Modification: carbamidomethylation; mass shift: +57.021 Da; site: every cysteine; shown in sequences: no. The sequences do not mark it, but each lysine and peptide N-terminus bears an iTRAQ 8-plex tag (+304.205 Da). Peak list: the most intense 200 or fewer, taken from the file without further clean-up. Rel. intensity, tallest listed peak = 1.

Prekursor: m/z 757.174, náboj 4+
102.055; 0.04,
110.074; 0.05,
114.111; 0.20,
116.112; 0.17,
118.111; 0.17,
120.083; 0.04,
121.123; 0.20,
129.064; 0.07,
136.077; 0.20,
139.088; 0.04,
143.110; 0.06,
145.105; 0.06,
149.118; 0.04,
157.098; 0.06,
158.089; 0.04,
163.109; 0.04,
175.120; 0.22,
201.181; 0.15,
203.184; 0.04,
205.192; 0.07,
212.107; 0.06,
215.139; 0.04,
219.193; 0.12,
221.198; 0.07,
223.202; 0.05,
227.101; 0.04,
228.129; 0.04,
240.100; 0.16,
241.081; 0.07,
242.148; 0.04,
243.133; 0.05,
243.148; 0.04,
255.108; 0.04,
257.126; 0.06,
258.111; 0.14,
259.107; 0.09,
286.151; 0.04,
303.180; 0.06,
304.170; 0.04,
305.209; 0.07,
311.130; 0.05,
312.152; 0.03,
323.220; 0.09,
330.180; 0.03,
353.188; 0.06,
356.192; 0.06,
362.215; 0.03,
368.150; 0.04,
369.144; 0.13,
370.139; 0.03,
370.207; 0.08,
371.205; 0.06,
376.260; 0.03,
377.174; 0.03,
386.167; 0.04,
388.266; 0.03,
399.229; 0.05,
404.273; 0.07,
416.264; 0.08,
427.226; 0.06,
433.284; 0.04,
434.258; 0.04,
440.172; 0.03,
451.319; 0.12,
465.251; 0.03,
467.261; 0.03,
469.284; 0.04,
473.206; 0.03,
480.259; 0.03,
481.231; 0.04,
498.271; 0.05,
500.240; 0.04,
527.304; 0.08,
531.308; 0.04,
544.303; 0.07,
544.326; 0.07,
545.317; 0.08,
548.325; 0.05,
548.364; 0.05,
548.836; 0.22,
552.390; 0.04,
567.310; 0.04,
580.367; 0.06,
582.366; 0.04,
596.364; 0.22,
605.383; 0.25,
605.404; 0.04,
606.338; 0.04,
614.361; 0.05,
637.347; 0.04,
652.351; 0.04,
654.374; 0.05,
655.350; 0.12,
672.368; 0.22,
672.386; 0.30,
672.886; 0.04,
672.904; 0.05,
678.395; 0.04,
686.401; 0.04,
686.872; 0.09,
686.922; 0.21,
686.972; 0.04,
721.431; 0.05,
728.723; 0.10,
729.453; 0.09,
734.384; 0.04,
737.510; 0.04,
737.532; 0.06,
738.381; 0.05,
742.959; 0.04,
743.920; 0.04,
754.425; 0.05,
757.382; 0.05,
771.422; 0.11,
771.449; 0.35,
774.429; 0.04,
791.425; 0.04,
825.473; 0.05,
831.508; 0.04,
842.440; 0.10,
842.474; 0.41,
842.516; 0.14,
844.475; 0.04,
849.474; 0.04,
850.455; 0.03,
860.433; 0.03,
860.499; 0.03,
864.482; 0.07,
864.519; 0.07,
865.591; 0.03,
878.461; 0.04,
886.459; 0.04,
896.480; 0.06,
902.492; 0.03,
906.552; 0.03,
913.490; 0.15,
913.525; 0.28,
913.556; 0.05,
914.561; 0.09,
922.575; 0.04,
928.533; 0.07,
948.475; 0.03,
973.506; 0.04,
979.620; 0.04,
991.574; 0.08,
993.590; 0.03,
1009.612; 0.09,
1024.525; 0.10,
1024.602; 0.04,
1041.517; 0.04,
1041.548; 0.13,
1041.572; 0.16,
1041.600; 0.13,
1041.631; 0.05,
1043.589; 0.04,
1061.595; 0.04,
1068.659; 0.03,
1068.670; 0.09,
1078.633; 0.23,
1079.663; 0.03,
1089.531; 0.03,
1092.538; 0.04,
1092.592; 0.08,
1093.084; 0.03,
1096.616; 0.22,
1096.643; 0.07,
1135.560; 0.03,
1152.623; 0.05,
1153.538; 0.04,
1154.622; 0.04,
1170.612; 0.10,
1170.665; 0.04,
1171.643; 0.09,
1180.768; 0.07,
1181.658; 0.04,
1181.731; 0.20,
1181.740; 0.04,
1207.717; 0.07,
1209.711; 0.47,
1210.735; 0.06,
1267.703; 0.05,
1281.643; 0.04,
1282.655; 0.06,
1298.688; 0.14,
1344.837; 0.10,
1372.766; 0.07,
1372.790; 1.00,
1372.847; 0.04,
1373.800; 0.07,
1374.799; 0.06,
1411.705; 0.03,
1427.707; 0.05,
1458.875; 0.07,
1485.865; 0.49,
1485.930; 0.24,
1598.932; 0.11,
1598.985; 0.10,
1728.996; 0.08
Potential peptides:
* KGAGSSIYILEQEQAAVQQIQR - almost certain, 99%
Chemical formula: C118[13C]14H221N37[15N]2O41
Calculated monoisotopic mass: 3024.6818 Da
Cleavages seen: 19 of 21
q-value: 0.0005
Observed mass: 3024.667 Da
Fragment matches:
102.055: imm. E
114.111: tag reporter
116.112: tag reporter
118.111: tag reporter
121.123: tag reporter
129.064: int GA
136.077: imm. Y
175.120: y1
215.139: int LE-CO
240.100: int EQ-H2O
243.133: int LE
257.126: int QQ
258.111: int EQ
286.151: y2-NH3
303.180: y2
356.192: int VQQ
370.207: int QQI
386.167: int QEQ
399.229: y3-NH3
416.264: y3
433.284: b3++
498.271: int QQIQ
500.240: int LEQE
527.304: y4-NH3
544.326: y4
548.836: b6++
596.364: b7-H2O++
605.383: b7++
655.350: y5-NH3
672.386: y5
678.395: b8-NH3++
737.510: b1
754.425: y6-NH3
771.449: y6
825.473: y7-NH3
842.474: y7
864.519: b11++
865.591: b3
896.480: y8-NH3
913.525: y8
928.533: b12++
1009.612: b5
1041.572: y9
1068.670: a6
1078.633: b6-H2O
1092.592: b15++
1093.084: b15++ isotope
1096.643: b6
1152.623: y10-H2O
1170.612: y10
1281.643: y11-NH3
1298.688: y11
1372.790: b8
1373.800: b8 isotope
1374.799: b8 2nd isotope
1427.707: y12
1485.865: b9
1598.985: b10

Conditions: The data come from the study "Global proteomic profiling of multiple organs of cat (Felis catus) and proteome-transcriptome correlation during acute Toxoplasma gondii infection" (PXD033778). The biological material was derived from Felis catus. Recorded for this sample: time: 7 days post-infection. Protein digestion was performed with trypsin. Acquisition instrument: TripleTOF 5600.